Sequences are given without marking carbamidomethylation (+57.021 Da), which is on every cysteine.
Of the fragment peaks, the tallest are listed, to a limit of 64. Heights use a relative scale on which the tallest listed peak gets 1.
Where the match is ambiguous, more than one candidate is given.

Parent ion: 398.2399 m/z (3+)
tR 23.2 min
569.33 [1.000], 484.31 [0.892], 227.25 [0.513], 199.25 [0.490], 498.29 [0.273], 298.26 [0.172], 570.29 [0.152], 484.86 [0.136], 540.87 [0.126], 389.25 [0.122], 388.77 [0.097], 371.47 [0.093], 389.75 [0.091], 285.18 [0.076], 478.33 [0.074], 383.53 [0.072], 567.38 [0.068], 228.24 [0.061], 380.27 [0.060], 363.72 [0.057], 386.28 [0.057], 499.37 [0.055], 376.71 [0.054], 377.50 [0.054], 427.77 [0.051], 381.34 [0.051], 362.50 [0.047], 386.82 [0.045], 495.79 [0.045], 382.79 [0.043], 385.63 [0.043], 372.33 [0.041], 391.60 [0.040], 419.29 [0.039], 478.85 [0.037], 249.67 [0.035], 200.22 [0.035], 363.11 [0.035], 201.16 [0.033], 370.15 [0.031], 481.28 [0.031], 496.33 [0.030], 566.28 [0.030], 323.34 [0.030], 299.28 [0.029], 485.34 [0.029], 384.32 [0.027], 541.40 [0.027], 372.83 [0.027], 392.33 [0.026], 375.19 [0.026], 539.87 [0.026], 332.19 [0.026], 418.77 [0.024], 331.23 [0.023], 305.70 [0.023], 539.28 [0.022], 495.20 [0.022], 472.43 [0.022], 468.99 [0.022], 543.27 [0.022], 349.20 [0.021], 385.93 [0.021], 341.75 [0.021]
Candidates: {"KLKQAINYSK": "70%"}
Neutral mass: 1191.698 Da
Explained peaks: 199.25: y3^2, 498.29: b4, 569.33: b5, 499.37: b4+i, 570.29: b5+i

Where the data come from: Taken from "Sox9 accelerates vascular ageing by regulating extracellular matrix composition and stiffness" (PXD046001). The sample under study is from Homo sapiens. Sample conditions: strain: primary aortic vascular smooth muscle cells; material: decellularized extracellular matrix; genotype: control; cell state: replicatively senescent (late passage). The protease used was trypsin. The measurements were made on Orbitrap Fusion Lumos. Fragment masses are of low resolution, good to about 0.5 m/z.